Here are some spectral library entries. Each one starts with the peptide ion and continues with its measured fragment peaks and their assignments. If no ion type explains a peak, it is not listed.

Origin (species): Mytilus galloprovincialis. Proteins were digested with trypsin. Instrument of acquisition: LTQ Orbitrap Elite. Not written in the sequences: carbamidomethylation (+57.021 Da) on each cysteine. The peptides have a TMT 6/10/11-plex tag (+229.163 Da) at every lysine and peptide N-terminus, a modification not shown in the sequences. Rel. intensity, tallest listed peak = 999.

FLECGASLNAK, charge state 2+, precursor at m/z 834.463
[230.170,999] whole tag
[349.244,253] a1
[376.276,229] y1
[377.239,490] b1
[447.313,195] y2
[462.328,75] a2
[490.323,231] b2
[561.356,262] y3
[591.371,87] a3
[619.366,332] b3
[674.441,79] y4
[751.401,142] a4
[761.471,245] y5
[779.397,115] b4
[832.507,69] y6
[836.418,212] b5
[879.460,176] a6
[889.531,154] y7
[907.456,220] b6
[966.491,101] a7
[976.469,88] b7-H2O
[994.486,364] b7
[1049.561,176] y8
[1107.574,80] b8
[1178.603,141] y9
[1221.613,152] b9
[1291.683,148] y10
[1292.654,171] b10
[1667.912,100] prec
Estimated probability: 0.99